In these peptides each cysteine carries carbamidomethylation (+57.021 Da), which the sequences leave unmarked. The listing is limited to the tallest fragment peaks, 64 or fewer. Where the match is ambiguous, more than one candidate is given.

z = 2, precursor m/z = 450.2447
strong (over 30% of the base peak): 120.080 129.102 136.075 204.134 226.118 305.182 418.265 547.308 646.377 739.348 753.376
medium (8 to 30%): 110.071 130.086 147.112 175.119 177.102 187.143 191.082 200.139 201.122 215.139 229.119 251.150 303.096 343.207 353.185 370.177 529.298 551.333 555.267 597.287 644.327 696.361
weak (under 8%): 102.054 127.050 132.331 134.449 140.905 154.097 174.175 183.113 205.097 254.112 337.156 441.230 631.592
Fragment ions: 147.112 [y1], 204.134 [y2], 305.182 [y3], 418.265 [y4], 547.308 [y5], 646.377 [y6], 254.112 [b3], 353.185 [b4], 696.361 [b7], 753.376 [b8], 129.102 [y1-H2O], 130.086 [y1-NH3], 201.122 [y4-NH3 2+], 529.298 [y5-H2O], 127.050 [a2], 226.118 [a3], 187.143 [int. IT-CO], 215.139 [int. IT], 229.119 [int. VE], 102.054 [Imm-E]
Best candidate: D(-h2o)GVVEITGK
Conf.: 85%
Formula: C39H66N10O14; Intensity explained: 58%; Source protein: Heat shock protein beta-1 (HSPB1, P04792); Residues: 115-123; Taxon: Homo sapiens; Neutral mass: 898.475 Da

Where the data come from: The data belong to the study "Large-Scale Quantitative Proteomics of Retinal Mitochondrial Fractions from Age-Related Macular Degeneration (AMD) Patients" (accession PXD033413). Sampled organism(s): Homo sapiens. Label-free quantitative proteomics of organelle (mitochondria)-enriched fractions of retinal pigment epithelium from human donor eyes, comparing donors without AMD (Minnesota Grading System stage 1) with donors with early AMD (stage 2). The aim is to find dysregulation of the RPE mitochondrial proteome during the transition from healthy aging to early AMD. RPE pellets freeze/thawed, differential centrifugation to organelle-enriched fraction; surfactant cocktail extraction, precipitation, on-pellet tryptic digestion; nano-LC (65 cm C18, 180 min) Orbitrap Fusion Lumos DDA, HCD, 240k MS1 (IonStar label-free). The sample: material: retinal pigment epithelium, organelle-enriched fraction; clinical group: no AMD (Minnesota Grading System stage 1). Cleaved with trypsin. Measured on Orbitrap Fusion Lumos.